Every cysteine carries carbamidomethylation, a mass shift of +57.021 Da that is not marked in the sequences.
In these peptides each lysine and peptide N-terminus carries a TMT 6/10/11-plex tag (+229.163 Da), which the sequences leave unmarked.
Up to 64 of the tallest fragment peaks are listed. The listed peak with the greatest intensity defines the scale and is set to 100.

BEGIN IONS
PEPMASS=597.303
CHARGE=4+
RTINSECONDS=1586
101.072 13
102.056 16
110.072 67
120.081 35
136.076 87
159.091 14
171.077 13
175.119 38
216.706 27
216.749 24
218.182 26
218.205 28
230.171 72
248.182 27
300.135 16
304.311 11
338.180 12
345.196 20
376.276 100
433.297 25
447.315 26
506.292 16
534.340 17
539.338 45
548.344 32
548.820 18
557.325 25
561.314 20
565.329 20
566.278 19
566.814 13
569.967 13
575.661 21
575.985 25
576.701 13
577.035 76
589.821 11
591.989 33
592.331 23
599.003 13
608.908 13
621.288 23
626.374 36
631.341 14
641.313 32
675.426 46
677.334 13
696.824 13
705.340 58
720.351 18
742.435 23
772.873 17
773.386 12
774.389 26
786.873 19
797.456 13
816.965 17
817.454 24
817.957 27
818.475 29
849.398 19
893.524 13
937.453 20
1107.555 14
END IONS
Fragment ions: y1+ 376.28; y2+ 539.34; y3+ 626.37; b6++ 641.31; b8++ 705.34; b9++ 786.87; b8-NH3++ 696.82; imm. E 102.06; imm. Y 136.08; whole tag 230.17
Putative IDs:
1. CNKMCEAGYSTSYK [90%]
Chemical formula: C93[13C]12H167N22[15N]3O31S3; Monoisotopic mass: 2385.1736 Da; Matched intensity: 28%; Species: Rattus norvegicus; Measured neutral mass: 2385.183 Da

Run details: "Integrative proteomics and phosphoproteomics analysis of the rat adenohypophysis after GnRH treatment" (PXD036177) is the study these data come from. The sample comes from Rattus norvegicus. Sample conditions: material: adenohypophysis; multiplexed conditions: negative control and GnRH (gonadorelin) treated. Digestion enzyme: trypsin. Data were collected with HCD fragmentation on Q Exactive HF.